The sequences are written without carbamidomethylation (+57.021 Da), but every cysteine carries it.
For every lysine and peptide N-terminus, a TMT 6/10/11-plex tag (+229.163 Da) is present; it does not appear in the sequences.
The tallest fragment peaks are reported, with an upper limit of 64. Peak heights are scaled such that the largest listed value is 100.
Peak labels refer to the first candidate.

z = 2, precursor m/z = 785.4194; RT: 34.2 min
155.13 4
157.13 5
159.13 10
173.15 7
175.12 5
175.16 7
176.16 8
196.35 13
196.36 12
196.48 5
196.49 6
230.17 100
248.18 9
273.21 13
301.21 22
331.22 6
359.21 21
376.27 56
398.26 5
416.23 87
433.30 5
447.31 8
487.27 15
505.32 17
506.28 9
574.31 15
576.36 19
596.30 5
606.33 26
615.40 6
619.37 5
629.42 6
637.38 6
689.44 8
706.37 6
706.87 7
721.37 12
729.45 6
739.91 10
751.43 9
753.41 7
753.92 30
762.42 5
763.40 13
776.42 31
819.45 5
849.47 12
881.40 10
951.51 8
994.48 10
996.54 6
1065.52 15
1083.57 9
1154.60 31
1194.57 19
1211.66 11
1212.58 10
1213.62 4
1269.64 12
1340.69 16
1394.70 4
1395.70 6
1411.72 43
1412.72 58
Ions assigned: 230.17 (whole tag), 273.21 (a1), 301.21 (b1), 376.27 (y1), 416.23 (b2), 487.27 (b3), 505.32 (y2), 574.31 (b4), 576.36 (y3), 689.44 (y4), 721.37 (b5), 776.42 (precursor-H2O++), 849.47 (y5), 881.40 (b6), 994.48 (b7), 996.54 (y6), 1065.52 (b8), 1083.57 (y7), 1154.60 (y8), 1194.57 (b9), 1269.64 (y9)
Candidates, best first:
1) AN(deam)ASFCLAEK	very high, 99%
Intensity explained: 53% | Cleavages seen: 9 of 9 | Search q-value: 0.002 | Protein match: Type I-E CRISPR-associated protein Cas7/Cse4/CasC (cas7e, A0ABX6ND85) | Residues: 311-320 | Protein's organism: Oceanidesulfovibrio marinus | Measured neutral mass: 1568.824 Da

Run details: Sample origin: Oceanidesulfovibrio marinus. The proteins were cleaved with trypsin. MS/MS on Q Exactive Plus, fragmentation by HCD.